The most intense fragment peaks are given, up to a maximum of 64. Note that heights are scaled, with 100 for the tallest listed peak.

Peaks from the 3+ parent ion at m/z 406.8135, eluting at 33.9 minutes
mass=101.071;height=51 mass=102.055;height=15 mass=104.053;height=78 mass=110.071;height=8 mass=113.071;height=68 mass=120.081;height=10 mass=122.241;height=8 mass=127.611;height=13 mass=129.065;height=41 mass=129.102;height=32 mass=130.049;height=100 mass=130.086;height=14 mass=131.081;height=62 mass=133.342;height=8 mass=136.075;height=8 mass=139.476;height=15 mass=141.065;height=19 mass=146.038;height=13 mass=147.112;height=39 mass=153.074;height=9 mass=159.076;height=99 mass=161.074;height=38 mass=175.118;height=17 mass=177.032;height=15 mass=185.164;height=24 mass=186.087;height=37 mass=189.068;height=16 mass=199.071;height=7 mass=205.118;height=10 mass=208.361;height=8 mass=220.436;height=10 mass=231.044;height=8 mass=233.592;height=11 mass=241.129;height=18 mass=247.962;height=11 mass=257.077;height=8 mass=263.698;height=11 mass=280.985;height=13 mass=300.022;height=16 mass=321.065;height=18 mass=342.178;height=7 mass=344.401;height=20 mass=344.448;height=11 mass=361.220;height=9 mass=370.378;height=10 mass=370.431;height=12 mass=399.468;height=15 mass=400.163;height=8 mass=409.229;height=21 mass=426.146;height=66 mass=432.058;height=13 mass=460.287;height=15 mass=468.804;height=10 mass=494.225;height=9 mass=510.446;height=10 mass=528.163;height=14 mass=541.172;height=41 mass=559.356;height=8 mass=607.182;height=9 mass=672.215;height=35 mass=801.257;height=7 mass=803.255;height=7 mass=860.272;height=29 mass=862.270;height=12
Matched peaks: 104.053 imm(M) | 129.102 y1-H2O | 130.086 y1-NH3 | 131.081 a2 | 141.065 b2-H2O | 147.112 y1 | 159.076 b2 | 186.087 internal-GAG | 400.163 b5-H2O | 801.257 y4
Sequence: TGAGMMDC(gsh)K, probability 35%; none of these, probability 65%

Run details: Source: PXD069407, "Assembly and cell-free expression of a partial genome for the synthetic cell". Protease used: trypsin. Data acquired on Q Exactive.